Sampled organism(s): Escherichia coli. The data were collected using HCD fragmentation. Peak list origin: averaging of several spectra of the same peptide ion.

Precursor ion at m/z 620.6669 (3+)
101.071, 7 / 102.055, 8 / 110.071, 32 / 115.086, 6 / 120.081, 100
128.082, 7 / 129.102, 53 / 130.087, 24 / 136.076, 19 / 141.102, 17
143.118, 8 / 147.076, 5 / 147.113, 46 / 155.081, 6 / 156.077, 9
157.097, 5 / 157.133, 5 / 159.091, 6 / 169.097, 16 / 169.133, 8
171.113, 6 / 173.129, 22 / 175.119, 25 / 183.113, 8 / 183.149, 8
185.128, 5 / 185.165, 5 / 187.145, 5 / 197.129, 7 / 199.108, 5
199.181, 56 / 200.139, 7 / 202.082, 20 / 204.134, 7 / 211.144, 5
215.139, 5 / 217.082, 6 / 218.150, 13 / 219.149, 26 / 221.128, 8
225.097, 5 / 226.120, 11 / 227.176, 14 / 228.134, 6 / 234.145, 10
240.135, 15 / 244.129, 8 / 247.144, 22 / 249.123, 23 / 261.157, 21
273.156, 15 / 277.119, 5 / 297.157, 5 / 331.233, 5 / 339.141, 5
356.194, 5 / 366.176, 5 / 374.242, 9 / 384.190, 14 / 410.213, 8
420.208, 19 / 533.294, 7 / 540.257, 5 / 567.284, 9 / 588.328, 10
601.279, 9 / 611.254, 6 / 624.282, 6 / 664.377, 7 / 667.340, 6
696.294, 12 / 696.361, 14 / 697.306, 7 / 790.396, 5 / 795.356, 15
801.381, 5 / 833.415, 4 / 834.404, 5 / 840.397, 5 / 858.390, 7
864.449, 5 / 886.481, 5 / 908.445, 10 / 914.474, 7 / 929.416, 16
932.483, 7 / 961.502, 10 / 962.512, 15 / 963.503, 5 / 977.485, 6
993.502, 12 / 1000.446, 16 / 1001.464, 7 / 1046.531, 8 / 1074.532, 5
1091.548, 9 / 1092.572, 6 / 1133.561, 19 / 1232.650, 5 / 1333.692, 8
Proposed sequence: LLSGGVTVSGGHVYIGSEK, probability 0.99
Elemental formula: C82H134N22O27
Matched intensity: 34%
Cleavages seen: 9 of 18
Order not fixed by the main ion series: S3-V6, T7-V8, H12-V13, G16-E18
Fragment matches:
* 147.113 = y1
* 420.208 = y4
* 533.294 = y5
* 696.361 = y6
* 932.483 = y8
* 1046.531 = y10
* 1133.561 = y11
* 567.284 = y11++
* 1333.692 = y13
* 667.340 = y13++
* 227.176 = b2
* 129.102 = y1-H2O
* 130.087 = y1-NH3
* 914.474 = y8-H2O
* 199.181 = a2
* 202.082 = internal SGG
* 226.120 = internal VSG-H2O
* 244.129 = internal VSG
* 339.141 = internal SGGH
* 102.055 = Imm-E
* 110.071 = Imm-H
* 136.076 = Imm-Y